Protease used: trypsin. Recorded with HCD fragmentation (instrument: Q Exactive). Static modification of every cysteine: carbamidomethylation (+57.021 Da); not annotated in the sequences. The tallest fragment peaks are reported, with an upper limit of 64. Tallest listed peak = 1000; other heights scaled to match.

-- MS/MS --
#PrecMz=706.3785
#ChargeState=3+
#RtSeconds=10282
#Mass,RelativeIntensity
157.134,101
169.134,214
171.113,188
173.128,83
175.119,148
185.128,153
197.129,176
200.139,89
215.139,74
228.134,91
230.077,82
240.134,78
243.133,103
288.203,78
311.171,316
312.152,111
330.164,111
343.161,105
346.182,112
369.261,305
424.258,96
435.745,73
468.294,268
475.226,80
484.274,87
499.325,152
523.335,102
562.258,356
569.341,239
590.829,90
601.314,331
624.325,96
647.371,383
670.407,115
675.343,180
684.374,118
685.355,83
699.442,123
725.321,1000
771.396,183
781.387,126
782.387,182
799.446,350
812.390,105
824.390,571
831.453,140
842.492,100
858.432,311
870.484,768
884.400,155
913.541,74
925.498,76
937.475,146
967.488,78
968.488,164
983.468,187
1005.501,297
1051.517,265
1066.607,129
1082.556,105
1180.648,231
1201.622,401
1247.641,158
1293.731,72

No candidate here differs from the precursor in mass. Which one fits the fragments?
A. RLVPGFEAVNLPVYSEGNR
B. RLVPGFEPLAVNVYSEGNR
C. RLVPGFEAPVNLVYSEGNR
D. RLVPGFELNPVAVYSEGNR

Answer: C
Matches among the b and y ions: 16 for A, 12 for B, 22 for C and 12 for D.

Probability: 0.99
Peak annotations:
- 169.134: int(VP-CO)
- 175.119: y1
- 197.129: int(VP)
- 200.139: int(NL-CO)
- 228.134: int(NL)
- 311.171: int(PVN)
- 346.182: y3
- 369.261: b3
- 424.258: int(PVNL)
- 435.745: b8²⁺
- 475.226: y4
- 484.274: b9²⁺
- 523.335: b5
- 562.258: y5
- 590.829: b11²⁺
- 624.325: y11²⁺
- 647.371: b12²⁺
- 670.407: b6
- 725.321: y6
- 799.446: b7
- 824.390: y7
- 842.492: a8
- 870.484: b8
- 937.475: y8
- 1051.517: y9
- 1066.607: b10
- 1180.648: b11
- 1247.641: y11
- 1293.731: b12